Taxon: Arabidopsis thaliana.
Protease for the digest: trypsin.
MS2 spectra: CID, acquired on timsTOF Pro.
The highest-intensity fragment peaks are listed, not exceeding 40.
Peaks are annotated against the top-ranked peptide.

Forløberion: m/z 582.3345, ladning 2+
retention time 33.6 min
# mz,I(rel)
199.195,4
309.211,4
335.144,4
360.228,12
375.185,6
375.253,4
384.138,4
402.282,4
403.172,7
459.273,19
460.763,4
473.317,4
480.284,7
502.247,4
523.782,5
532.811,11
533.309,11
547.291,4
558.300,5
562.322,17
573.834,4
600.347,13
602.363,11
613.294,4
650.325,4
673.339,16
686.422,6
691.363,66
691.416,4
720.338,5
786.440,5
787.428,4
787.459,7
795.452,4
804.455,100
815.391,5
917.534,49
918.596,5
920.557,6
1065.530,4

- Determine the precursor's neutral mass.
  1162.654 Da. Working: subtract the proton mass 1.00728 from the m/z, then multiply by 2.

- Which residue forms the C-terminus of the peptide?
  Arginine, i.e. R.

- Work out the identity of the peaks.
  360.228 (b(3)); 402.282 (y(3)); 403.172 (int IEC(cam)); 459.273 (y(7)²⁺); 473.317 (b(4)); 532.811 (y(8)²⁺); 533.309 (y(8)²⁺+i); 562.322 (y(4)); 573.834 (p-NH3²⁺); 602.363 (b(5)); 673.339 (y(5)-H2O); 691.363 (y(5)); 786.440 (y(6)-H2O); 787.428 (y(6)-NH3); 804.455 (y(6)); 917.534 (y(7))

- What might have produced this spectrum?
  VFIIEC(cam)VKR (confident, 99%)

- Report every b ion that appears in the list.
  b3, b4 and b5.